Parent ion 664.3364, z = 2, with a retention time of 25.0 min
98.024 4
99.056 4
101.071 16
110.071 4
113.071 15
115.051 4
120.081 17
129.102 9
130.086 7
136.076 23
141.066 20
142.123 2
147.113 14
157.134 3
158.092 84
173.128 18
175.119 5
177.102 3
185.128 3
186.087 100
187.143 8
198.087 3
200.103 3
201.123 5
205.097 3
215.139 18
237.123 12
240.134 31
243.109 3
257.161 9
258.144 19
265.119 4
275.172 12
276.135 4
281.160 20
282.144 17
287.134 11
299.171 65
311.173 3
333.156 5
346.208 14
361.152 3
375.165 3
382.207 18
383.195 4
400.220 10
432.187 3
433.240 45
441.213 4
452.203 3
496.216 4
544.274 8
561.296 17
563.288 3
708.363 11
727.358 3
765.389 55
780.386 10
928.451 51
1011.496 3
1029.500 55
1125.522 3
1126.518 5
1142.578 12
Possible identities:
- NALTYGFQSAQK | 0.99
Theoretical neutral mass: 1326.6568 Da
Intensity explained: 84%
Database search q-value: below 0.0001
Observed mass: 1326.658 Da
Peak identities:
101.07	Imm-Q
120.08	Imm-F
129.10	y1-H2O
130.09	y1-NH3
136.08	Imm-Y
147.11	y1
157.13	internal AL-CO
158.09	a2
177.10	internal GF-CO
185.13	internal AL
186.09	b2
187.14	internal LT-CO
200.10	internal AQ
205.10	internal GF
215.14	internal LT
237.12	internal TY-CO
257.16	y2-H2O
258.14	y2-NH3
265.12	internal TY
275.17	y2
276.14	internal FQ
281.16	b3-H2O
282.14	b3-NH3
287.13	internal QSA
299.17	b3
333.16	internal GFQ
346.21	y3
382.21	b4-H2O
383.20	y7 2+
400.22	b4
433.24	y4
496.22	internal YGFQ
544.27	y5-NH3
561.30	y5
563.29	b5
708.36	y6
765.39	y7
928.45	y8
1011.50	y9-H2O
1029.50	y9
1142.58	y10

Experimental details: Material from Salmonella enterica subsp. enterica serovar Cerro was analysed. Peptides were generated by digestion with trypsin. Spectrometer: Q Exactive.